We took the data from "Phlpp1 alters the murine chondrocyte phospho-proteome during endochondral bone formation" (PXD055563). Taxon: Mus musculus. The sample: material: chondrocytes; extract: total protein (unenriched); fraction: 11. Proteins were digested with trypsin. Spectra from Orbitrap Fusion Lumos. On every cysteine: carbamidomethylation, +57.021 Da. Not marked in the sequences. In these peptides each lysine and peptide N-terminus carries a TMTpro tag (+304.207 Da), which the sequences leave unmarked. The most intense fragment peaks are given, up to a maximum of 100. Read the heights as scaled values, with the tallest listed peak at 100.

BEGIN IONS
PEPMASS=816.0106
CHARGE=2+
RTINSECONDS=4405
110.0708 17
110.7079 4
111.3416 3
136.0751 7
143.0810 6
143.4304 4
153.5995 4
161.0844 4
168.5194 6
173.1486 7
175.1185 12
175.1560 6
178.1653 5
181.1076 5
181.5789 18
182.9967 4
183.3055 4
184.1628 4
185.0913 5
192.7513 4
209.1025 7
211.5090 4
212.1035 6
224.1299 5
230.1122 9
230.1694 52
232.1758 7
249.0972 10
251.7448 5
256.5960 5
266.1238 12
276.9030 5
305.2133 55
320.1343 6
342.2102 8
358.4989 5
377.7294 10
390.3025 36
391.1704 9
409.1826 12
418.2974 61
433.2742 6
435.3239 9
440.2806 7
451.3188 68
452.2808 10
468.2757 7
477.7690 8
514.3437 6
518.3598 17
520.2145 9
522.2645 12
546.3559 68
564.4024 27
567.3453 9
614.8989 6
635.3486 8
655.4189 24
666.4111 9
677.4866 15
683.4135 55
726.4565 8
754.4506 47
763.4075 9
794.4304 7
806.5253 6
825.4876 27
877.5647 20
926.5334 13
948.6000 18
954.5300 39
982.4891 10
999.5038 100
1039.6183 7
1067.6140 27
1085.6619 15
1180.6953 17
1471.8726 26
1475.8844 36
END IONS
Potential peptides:
#1 LQHAAELIK: firm, 99%
Molecular formula: C62[13C]14H129N15[15N]4O19
Monoisotopic mass: 1630.0063 Da
Mass error: +0.2 ppm
Cleavages seen: 8 of 8
Protein match: Programmed cell death 6-interacting protein (Pdcd6ip, Q9WU78)
Location: 277-285
Protein's organism: Mus musculus
Precursor neutral mass: 1630.007 Da
Labelled peaks:
451.3188,y1
546.3559,b2
418.2974,b1
683.4135,b3
305.2133,tag ion
754.4506,b4
954.5300,b6
390.3025,a1
564.4024,y2
1067.6140,b7
825.4876,b5
655.4189,a3
877.5647,y5
948.6000,y6
1180.6953,b8
518.3598,a2
110.0708,H immonium
1085.6619,y7
677.4866,y3
926.5334,a6
266.1238,int(QH)
409.1826,int(HAAE)
377.7294,b4 2+
477.7690,b6 2+
726.4565,a4
1039.6183,a7
209.1025,int(HA)
143.0810,int(AA)
806.5253,y4
181.1076,int(HA-CO)